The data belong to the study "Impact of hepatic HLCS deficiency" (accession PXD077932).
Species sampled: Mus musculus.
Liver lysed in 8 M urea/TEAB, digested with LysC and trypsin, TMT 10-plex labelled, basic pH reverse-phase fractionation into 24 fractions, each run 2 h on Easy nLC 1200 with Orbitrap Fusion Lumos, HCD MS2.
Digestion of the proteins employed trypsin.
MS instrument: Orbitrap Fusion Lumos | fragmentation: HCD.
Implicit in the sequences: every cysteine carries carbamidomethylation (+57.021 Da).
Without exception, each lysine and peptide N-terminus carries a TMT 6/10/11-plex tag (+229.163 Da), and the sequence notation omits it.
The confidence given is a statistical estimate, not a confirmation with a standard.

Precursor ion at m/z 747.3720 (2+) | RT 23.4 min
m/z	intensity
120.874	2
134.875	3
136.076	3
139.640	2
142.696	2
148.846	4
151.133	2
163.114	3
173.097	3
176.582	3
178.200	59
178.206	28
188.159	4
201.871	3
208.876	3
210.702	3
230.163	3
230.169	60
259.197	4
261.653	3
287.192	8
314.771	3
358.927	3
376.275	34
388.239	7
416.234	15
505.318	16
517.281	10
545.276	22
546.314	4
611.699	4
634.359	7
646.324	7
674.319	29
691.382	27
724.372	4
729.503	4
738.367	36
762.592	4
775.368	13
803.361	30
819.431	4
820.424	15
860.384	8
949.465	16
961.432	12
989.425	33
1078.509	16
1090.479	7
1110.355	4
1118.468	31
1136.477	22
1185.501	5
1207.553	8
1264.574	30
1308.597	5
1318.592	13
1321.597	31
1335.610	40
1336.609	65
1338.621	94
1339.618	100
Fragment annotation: 230.169 [intact tag]; 259.197 [a_1]; 287.192 [b_1]; 376.275 [y_1]; 388.239 [a_2]; 416.234 [b_2]; 505.318 [y_2]; 517.281 [a_3]; 545.276 [b_3]; 634.359 [y_3]; 646.324 [a_4]; 674.319 [b_4]; 691.382 [y_4]; 738.367 [prec-H2O^2+]; 775.368 [a_5]; 803.361 [b_5]; 820.424 [y_5]; 860.384 [b_6]; 949.465 [y_6]; 961.432 [a_7]; 989.425 [b_7]; 1078.509 [y_7]; 1090.479 [a_8]; 1118.468 [b_8]; 1207.553 [y_8]
Sequence: GEEEEGEEK
Confidence: very high
Modifications: only the fixed ones | Theoretical neutral mass: 1492.7299 Da | Precursor mass error: -0.3 ppm | Matched intensity: 45% | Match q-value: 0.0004 | Order not fixed by the main ion series: none